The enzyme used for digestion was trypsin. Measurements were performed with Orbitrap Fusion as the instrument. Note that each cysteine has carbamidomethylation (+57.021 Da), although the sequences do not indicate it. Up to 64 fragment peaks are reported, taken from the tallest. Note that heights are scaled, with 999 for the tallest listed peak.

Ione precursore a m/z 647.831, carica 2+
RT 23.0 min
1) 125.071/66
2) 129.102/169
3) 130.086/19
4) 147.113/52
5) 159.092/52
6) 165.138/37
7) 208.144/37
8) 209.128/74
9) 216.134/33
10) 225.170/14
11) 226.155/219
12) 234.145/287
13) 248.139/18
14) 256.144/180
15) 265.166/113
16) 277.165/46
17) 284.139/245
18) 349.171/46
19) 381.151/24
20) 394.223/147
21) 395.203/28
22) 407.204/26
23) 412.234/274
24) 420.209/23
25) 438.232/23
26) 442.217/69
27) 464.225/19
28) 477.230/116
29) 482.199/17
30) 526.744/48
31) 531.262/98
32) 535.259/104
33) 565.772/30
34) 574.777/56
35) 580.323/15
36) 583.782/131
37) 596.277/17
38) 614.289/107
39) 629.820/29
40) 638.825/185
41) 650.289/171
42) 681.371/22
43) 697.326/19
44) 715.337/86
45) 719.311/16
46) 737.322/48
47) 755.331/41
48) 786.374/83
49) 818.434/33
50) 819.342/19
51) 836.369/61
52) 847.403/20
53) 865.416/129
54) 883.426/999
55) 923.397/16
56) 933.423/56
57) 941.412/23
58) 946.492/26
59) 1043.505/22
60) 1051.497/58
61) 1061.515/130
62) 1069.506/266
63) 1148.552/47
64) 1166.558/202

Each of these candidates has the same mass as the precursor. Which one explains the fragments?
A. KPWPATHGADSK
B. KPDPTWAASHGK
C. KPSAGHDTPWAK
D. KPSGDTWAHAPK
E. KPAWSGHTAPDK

The peptide is KPWPATHGADSK (A). Ion matches (b and y): 25 for A, 9 for B, 8 for C, 9 for D and 9 for E.

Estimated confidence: near certain, 99%
Explained peaks:
129.102 → y1-H2O
130.086 → y1-NH3
147.113 → y1
159.092 → imm(W)
208.144 → b2-H2O
209.128 → b2-NH3
216.134 → y2-H2O
226.155 → b2
234.145 → y2
256.144 → int PW-CO
284.139 → int PW
349.171 → y3
381.151 → int HGAD
394.223 → b3-H2O
395.203 → b3-NH3
407.204 → int PATH
412.234 → b3
420.209 → y4
438.232 → b8²⁺
442.217 → y9²⁺
464.225 → int PATHG
477.230 → y5
526.744 → y10-NH3²⁺
531.262 → b10²⁺
535.259 → y10²⁺
565.772 → b11-H2O²⁺
574.777 → b11²⁺
580.323 → b5
583.782 → y11²⁺
596.277 → y6-H2O
614.289 → y6
638.825 → prec-H2O²⁺
681.371 → b6
697.326 → y7-H2O
715.337 → y7
786.374 → y8
818.434 → b7
865.416 → y9-H2O
883.426 → y9
946.492 → b9
1043.505 → b10-H2O
1051.497 → y10-H2O
1061.515 → b10
1069.506 → y10
1148.552 → b11
1166.558 → y11